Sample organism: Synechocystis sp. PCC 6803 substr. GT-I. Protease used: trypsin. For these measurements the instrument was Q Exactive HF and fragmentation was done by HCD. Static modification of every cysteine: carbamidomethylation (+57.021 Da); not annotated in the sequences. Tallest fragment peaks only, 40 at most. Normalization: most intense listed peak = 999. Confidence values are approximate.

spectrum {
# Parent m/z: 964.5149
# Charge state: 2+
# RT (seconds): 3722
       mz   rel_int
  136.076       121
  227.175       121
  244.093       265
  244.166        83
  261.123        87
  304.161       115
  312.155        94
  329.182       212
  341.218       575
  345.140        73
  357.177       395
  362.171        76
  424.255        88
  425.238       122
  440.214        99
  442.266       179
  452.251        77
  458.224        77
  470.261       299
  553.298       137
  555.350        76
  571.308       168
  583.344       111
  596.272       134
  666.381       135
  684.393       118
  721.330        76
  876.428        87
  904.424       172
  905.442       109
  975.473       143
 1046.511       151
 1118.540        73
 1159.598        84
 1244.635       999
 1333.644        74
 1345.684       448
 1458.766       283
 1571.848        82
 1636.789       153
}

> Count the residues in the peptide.
A total of 18 residues.

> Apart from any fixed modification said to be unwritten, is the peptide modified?
No, none to report.

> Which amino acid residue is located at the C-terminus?
Lysine, symbol K.

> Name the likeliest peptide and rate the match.
1. GADLLLTPELALCGYPPK | 0.99

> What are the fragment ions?
244.166 -> y2; 341.218 -> y3; 721.330 -> y6; 1244.635 -> y11; 1345.684 -> y12; 1458.766 -> y13; 1571.848 -> y14; 244.093 -> b3; 357.177 -> b4; 470.261 -> b5; 583.344 -> b6; 684.393 -> b7; 452.251 -> b5-H2O; 666.381 -> b7-H2O; 329.182 -> a4; 442.266 -> a5; 555.350 -> a6; 227.175 -> LL internal; 261.123 -> YP internal; 136.076 -> imm Y

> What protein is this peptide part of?
Glutamine-dependent NAD(+) synthetase (nadE, P74292), residues 34 to 51.

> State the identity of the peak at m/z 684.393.
m/z 684.393 is labelled b7, which refers to the first 7 residues (GADLLLT), charge 1+.

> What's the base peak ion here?
Peak at m/z 1244.635, assigned y11: the last 11 residues (PELALCGYPPK), charge 1+.

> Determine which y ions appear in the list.
y2, y3, y6, y11, y12, y13 and y14.